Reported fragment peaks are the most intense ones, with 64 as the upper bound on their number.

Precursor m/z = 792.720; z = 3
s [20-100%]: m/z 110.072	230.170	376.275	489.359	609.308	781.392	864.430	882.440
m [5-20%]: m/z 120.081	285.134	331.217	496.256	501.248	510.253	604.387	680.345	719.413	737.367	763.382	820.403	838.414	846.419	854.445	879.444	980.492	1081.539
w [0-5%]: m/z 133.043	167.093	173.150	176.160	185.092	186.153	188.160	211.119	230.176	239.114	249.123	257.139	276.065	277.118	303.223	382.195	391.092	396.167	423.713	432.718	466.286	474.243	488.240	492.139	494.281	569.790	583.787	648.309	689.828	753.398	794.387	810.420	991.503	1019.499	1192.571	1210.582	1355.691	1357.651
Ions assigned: 376.275 = y1; 489.359 = y2; 604.387 = y3; 719.413 = y4; 879.444 = y5; 980.492 = y6; 1081.539 = y7; 1210.582 = y8; 1357.651 = y9; 331.217 = b1; 494.281 = b2; 609.308 = b3; 680.345 = b4; 781.392 = b5; 882.440 = b6; 1019.499 = b7; 510.253 = b7++; 583.787 = b8++; 648.309 = b9++; 1192.571 = y8-H2O; 763.382 = b5-H2O; 864.430 = b6-H2O; 501.248 = b7-H2O++; 689.828 = b10-H2O++; 303.223 = a1; 466.286 = a2; 753.398 = a5; 854.445 = a6; 991.503 = a7; 211.119 = TH-CO internal; 239.114 = TH internal; 249.123 = FE-CO internal; 257.139 = HF-CO internal; 276.065 = C[Carbamidomethyl]D internal; 277.118 = FE internal; 285.134 = HF internal; 391.092 = C[Carbamidomethyl]DD internal; 492.139 = TC[Carbamidomethyl]DD internal; 110.072 = imm. H; 120.081 = imm. F; 133.043 = imm. C(cam); 230.170 = whole tag
Possible peptides:
1. [TMT6plex]-TYDATTHFETTC[Carbamidomethyl]DDIK[TMT6plex] (0.99)
Elemental formula: C97[13C]8H160N22[15N]2O36S; Theoretical neutral mass: 2375.1357 Da; Bond coverage: 15 of 15; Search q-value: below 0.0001; Organism: Homo sapiens; Neutral mass: 2375.138 Da

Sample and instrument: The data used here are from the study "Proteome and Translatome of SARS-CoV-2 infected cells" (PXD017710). Source organism: Homo sapiens. Sample conditions: run type: fraction series; material: cells; fraction: 3. enzyme=trypsin. Tandem mass spectra were obtained on Q Exactive HF by means of HCD fragmentation.